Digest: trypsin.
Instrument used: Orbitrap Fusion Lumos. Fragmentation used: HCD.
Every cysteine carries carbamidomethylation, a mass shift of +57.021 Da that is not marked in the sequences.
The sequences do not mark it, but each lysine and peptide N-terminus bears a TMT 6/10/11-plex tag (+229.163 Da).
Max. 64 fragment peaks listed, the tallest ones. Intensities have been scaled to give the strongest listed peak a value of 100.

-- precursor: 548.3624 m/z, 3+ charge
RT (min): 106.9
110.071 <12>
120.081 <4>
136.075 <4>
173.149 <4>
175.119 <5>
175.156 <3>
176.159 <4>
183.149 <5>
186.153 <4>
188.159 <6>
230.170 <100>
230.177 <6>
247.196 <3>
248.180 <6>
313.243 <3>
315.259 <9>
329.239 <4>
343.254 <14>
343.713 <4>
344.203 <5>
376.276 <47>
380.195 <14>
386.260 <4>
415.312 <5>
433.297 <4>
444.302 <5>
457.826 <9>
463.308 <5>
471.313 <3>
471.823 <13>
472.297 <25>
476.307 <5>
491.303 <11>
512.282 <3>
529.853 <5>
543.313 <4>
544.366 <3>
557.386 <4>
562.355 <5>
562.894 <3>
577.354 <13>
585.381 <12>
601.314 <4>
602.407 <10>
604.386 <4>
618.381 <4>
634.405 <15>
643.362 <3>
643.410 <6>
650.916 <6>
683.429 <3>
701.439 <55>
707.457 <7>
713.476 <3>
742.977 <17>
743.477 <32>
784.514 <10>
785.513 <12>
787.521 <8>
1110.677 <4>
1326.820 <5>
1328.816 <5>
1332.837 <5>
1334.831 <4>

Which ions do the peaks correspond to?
{"y1": 376.276, "y2": 491.303, "y3": 604.386, "y4": 701.439, "y5++": 529.853, "y7++": 650.916, "b1": 343.254, "b2": 472.297, "b3": 585.381, "b4++": 471.823, "b7++": 634.405, "y4-H2O": 683.429, "b4-NH3++": 463.308, "a1": 315.259, "a2": 444.302, "a3": 557.386, "intact tag": 230.170}

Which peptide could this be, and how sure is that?
- LELKPIDK [confident]